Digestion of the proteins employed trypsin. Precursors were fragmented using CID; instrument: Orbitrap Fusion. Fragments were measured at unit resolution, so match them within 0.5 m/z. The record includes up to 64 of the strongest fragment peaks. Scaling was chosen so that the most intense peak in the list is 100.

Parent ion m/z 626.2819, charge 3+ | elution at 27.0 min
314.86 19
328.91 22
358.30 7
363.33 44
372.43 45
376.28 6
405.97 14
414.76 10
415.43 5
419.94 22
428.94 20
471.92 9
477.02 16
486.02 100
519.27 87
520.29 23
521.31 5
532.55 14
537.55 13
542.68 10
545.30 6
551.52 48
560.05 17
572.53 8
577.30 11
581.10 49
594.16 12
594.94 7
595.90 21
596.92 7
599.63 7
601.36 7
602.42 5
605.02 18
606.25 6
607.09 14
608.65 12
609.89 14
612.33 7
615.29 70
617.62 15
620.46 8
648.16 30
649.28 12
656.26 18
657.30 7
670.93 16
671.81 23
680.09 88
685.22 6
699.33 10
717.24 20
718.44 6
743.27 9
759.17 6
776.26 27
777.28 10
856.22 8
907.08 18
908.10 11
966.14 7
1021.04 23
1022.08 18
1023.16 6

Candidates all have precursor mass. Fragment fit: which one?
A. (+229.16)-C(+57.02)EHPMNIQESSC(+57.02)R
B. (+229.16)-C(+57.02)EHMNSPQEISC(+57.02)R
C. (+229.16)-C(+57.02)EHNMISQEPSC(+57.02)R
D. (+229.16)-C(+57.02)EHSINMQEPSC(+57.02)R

It is D, (+229.16)-C(+57.02)EHSINMQEPSC(+57.02)R.

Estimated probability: 0.99
Labelled peaks: b3++ at 328.91 | b4++ at 372.43 | b5++ at 428.94 | b6++ at 486.02 | y4 or b2 at 519.27 | b7++ at 551.52 | b8++ at 615.29 | precursor-H2O+++ at 620.46 | y5 at 648.16 | y5 iso1 at 649.28 | b3 at 656.26 | b3 iso1 at 657.30 | b9-H2O++ or y11-H2O++ at 670.93 | y11++ or b9++ at 680.09 | b4 at 743.27 | y6 at 776.26 | y6 iso1 at 777.28 | b5 at 856.22